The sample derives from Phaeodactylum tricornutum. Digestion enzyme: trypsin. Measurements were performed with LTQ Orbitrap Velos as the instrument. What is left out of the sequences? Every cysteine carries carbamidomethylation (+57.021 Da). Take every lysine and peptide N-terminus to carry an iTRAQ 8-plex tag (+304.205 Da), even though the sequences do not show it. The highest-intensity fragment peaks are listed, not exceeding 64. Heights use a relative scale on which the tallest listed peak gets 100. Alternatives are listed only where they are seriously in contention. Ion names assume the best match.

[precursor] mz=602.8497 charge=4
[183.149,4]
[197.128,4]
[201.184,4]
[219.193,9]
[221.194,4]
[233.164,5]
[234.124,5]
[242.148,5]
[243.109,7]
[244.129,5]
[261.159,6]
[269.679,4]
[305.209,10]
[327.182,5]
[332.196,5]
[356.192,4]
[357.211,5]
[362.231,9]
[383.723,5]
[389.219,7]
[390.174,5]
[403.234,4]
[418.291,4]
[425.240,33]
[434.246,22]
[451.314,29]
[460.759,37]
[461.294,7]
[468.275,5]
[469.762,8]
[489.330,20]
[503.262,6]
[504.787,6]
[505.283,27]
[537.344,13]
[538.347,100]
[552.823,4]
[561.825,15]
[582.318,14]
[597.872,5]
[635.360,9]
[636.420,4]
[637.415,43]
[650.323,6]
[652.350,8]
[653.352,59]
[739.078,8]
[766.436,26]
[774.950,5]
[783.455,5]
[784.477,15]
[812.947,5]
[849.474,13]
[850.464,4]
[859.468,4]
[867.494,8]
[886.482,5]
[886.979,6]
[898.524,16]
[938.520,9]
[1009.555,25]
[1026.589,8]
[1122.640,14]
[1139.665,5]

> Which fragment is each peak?
y1 at 451.31 | y2 at 538.35 | y2^2 at 269.68 | y3 at 637.42 | y4 at 784.48 | y5 at 898.52 | y6 at 1026.59 | y7 at 1139.67 | b1 at 468.28 | b3 at 582.32 | b4 at 653.35 | b5 at 766.44 | b7 at 938.52 | b8 at 1009.56 | b9 at 1122.64 | y6-18^2 at 504.79 | y6-17^2 at 505.28 | y7-17^2 at 561.83 | y8-17^2 at 635.36 | b6-18 at 849.47 | internal LF-28 at 233.16 | internal LQ at 242.15 | internal QN at 243.11 | internal TAA at 244.13 | internal LF at 261.16 | internal ALF at 332.20 | internal LQN at 356.19 | internal AITA at 357.21 | internal FLQ at 389.22 | internal QNF at 390.17 | internal AALF at 403.23 | internal FLQN at 503.26 | whole tag at 305.21

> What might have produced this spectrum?
YGGAITAALFLQNFVSK [very strong]

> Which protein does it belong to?
Cytosol aminopeptidase domain-containing protein (PTTT1_LOCUS52134, A0A8J9XCY1), residues 385 to 401.